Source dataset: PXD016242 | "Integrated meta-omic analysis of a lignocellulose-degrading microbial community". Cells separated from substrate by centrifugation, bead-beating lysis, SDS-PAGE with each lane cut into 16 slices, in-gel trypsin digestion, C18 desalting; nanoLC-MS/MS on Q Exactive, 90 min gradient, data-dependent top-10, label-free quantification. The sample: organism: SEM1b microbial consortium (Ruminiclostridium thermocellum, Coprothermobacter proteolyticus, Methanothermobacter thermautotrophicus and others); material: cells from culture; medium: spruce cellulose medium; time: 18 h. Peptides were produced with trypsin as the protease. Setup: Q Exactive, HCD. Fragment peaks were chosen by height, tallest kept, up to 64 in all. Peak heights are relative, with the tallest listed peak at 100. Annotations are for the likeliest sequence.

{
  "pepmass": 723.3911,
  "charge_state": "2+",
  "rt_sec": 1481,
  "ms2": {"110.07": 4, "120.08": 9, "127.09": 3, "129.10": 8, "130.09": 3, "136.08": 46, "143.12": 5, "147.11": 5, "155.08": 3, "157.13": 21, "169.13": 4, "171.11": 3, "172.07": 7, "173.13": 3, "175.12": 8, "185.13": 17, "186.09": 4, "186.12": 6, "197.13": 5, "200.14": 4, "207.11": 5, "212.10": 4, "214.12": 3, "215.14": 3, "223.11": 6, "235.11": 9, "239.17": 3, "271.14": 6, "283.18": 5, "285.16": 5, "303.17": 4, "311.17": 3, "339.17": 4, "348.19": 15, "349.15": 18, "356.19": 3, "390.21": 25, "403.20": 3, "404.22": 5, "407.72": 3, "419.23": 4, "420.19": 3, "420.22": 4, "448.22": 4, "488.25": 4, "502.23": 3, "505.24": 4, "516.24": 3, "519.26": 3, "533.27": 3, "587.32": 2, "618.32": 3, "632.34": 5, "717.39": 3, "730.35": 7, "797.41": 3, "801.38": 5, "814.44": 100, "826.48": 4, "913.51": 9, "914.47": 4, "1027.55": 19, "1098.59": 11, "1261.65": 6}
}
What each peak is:
175.12 y1 +R
390.21 y4 +SGA
505.24 y5 +D
618.32 y6 +L
717.39 y7 +V
814.44 y8 +P
407.72 y8(2+)
913.51 y9 +V
1027.55 y10 +N
1098.59 y11 +A
1261.65 y12 +Y
185.13 b2 +AI
348.19 b3 +Y
419.23 b4 +A
533.27 b5 +N
632.34 b6 +V
797.41 y8-NH3
516.24 b5-NH3
157.13 a2
169.13 VP-CO internal
186.09 AN internal
186.12 NV-CO internal
197.13 VP internal
207.11 YA-CO internal
214.12 NV internal
235.11 YA internal
285.16 ANV internal
311.17 NVP internal
349.15 YAN internal
448.22 YANV internal
136.08 Imm-Y
Best candidate: AIYANVPVLDSGAR (0.99)
Calculated monoisotopic mass: 1444.7674 Da
Precursor mass error: +0.2 ppm
Share of listed intensity explained: 72%
Cleavages seen: 10 of 13
Protein's organism: Acetivibrio thermocellus
Order not fixed by the main ion series: A1-I2, S11-A13
Looks chimeric with: GNVFILAPNDGTAR, charge 2, m/z 722.88; its peaks: b2 172.07, b3 271.14, y4 404.22, y5 519.26, y7 730.35, y8 801.38, y9 914.47